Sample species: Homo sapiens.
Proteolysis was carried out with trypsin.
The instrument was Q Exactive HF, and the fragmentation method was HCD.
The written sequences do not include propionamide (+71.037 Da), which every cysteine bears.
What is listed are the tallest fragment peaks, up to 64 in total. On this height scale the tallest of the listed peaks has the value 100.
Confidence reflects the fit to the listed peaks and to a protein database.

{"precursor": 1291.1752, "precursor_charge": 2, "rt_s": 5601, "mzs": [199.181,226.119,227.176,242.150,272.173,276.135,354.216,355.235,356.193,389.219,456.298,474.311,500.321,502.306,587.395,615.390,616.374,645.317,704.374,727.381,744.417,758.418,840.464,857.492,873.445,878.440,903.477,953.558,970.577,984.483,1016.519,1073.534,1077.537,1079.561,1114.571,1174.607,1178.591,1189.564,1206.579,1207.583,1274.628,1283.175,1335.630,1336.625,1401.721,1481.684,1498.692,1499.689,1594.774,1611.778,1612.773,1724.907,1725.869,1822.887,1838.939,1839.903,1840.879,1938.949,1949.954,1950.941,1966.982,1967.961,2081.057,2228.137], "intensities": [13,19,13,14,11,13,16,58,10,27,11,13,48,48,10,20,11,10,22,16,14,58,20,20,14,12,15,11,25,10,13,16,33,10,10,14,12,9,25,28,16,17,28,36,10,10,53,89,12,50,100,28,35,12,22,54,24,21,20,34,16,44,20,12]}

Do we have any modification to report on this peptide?
No modification to report.

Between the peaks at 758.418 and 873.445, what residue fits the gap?
Peak-to-peak difference 115.027; matches aspartate (D), residue mass 115.027.

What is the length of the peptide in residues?
A total of 22 residues.

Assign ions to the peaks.
500.32,y4
758.42,y7
873.45,y8
1077.54,y10
1206.58,y11
1335.63,y12
1498.69,y13
1611.78,y14
227.18,b2
355.24,b3
502.31,b4
615.39,b5
857.49,b7
970.58,b8
1189.56,y11-17
840.46,b7-17
953.56,b8-17
1949.95,b17-18
1950.94,b17-17
199.18,a2
474.31,a4
587.40,a5
226.12,internal PQ
242.15,internal LQ
276.14,internal QF
354.22,internal PQK
356.19,internal IQN
389.22,internal LQF
1207.58,y11 M+1
1336.63,y12 M+1
1499.69,y13 M+1

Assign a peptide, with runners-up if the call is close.
LLQFIQNIIYEEGFDGSNPQKK
Estimated confidence: confident

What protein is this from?
Elongator complex protein 4 (ELP4, Q96EB1), residues 227 to 248.

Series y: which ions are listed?
y4, y7, y8, y10, y11, y12, y13 and y14.

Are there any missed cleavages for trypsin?
Cleavage was missed after K21, for a total of 1.

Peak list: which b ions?
b2, b3, b4, b5, b7 and b8.